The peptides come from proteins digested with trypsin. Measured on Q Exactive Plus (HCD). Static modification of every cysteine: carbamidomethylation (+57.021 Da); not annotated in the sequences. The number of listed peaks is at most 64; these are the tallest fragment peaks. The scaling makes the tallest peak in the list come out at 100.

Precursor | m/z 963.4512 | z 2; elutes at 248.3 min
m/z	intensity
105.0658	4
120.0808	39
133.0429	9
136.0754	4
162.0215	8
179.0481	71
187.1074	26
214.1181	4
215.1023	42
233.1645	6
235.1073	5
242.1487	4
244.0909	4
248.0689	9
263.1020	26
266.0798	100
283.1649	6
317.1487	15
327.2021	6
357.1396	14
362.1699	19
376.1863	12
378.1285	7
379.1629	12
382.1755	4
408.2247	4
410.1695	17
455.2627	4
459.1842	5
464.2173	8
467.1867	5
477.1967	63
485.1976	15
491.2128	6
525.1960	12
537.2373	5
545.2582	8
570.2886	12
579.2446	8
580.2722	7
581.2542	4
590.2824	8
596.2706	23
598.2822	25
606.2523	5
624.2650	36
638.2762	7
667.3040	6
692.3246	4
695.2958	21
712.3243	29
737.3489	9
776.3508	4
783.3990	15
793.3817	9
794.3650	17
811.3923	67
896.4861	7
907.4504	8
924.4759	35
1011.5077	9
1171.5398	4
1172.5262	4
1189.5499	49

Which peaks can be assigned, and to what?
120.0808 = imm. F, 133.0429 = imm. C(cam), 179.0481 = y1, 187.1074 = a2, 214.1181 = int NV, 215.1023 = b2, 235.1073 = int FD-CO, 242.1487 = int QL, 244.0909 = int DQ, 248.0689 = y2-H2O, 263.1020 = int FD, 266.0798 = y2, 327.2021 = int LNV, 357.1396 = int PGSD, 362.1699 = b3, 376.1863 = int DFI, 379.1629 = y3, 410.1695 = int FDF, 455.2627 = int QLNV, 459.1842 = b4-H2O, 477.1967 = b4, 485.1976 = int PGSDQ, 596.2706 = a5, 598.2822 = int PGSDQL, 606.2523 = b5-H2O, 624.2650 = b5, 737.3489 = b6, 1171.5398 = y11-H2O, 1172.5262 = y11-NH3, 1189.5499 = y11

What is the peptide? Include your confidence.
{"DVFDFIPGSDQLNVISC": "very high, 99%"}

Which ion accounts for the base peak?
The annotation at m/z 266.0798 is y2, which stands for the last 2 residues (SC), charge 1+.

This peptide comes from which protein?
Collagen alpha-1(VI) chain (COL6A1, P12109), residues 758 to 774.

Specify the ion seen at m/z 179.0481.
Ion: y1. m/z: 179.0481. Corresponds to the last residue (C), charge 1+.

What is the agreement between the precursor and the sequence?
Error in ppm: +0.1 (calculated m/z 963.4511).